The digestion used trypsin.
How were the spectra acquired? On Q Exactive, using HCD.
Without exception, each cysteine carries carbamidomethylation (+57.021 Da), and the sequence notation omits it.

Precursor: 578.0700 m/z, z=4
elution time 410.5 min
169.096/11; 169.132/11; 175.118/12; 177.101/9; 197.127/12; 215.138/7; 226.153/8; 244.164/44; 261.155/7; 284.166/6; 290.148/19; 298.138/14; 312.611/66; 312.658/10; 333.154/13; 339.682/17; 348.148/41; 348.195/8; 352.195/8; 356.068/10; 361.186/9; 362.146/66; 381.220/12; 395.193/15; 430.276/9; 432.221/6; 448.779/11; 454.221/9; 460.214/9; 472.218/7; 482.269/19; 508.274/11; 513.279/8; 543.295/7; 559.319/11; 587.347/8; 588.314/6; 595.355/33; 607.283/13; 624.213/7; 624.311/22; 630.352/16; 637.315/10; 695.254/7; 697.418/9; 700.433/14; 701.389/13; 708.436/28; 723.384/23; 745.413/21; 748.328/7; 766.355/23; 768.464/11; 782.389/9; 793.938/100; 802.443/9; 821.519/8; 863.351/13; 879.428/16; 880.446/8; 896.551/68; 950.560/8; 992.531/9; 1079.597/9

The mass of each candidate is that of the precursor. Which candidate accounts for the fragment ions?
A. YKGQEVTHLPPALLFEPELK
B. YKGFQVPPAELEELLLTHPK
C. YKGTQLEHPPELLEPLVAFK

B, that is, YKGFQVPPAELEELLLTHPK. Matched b and y ion counts: 0 for A, 13 for B and 1 for C.

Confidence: 0.99
Peaks accounted for: y14²⁺ at 793.938 | y2 at 244.164 | y5 at 595.355 | y6 at 708.436 | b6 at 723.384 | b5 at 624.311 | y13²⁺ at 745.413 | y4 at 482.269 | internal-PPAE at 395.193 | internal-PAE at 298.138 | internal-GFQ at 333.154 | b5-NH3 at 607.283 | y3 at 381.220 | internal-PPAEL at 508.274 | b5²⁺ at 312.658 | internal-PPAELE at 637.315 | y9 at 1079.597 | y2-H2O at 226.153 | y8 at 950.560 | internal-LTH at 352.195 | y7 at 821.519 | internal-GFQV at 432.221